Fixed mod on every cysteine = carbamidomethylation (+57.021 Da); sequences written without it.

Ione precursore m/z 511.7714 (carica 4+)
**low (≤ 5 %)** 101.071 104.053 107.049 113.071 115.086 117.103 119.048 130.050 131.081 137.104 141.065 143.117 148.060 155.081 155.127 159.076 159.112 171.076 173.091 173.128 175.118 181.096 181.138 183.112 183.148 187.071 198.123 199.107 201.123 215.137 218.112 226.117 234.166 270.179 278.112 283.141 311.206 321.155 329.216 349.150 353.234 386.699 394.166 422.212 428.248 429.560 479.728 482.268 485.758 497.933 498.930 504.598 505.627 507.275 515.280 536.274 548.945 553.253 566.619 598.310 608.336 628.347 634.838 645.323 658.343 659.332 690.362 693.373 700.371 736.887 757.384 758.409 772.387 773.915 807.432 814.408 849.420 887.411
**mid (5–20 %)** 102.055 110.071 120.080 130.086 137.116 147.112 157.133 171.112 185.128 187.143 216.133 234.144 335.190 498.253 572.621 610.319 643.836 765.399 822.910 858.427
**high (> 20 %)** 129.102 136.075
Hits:
* SKIADGSVKREDIFYTSK (99%)
Molecular formula: C90H146N24O30; Intensity explained: 66%; Observed mass: 2043.056 Da
Peak labels:
mz,ion
147.112,y1
234.144,y2
335.190,y3
498.253,y4
645.323,y5
693.373,y11 2+
736.887,y12 2+
765.399,y13 2+
822.910,y14 2+
548.945,y14 3+
858.427,y15 2+
572.621,y15 3+
610.319,y16 3+
216.133,b2
329.216,b3
515.280,b5
659.332,b7
643.836,b12 2+
429.560,b12 3+
700.371,b13 2+
773.915,b14 2+
129.102,y1-H2O
130.086,y1-NH3
849.420,y15-H2O 2+
198.123,b2-H2O
199.107,b2-NH3
311.206,b3-H2O
157.133,int(IA-CO)
159.076,int(AD-CO)
185.128,int(IA)
187.071,int(AD)
428.248,int(KIAD)
102.055,imm E
120.080,imm F
136.075,imm Y

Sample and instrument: Organism: Homo sapiens. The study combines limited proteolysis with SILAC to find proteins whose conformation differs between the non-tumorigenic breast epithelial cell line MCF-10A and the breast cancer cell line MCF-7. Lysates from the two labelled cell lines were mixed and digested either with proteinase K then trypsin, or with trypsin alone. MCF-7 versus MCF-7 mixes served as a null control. Proteins were digested with trypsin. Dissociation method: HCD.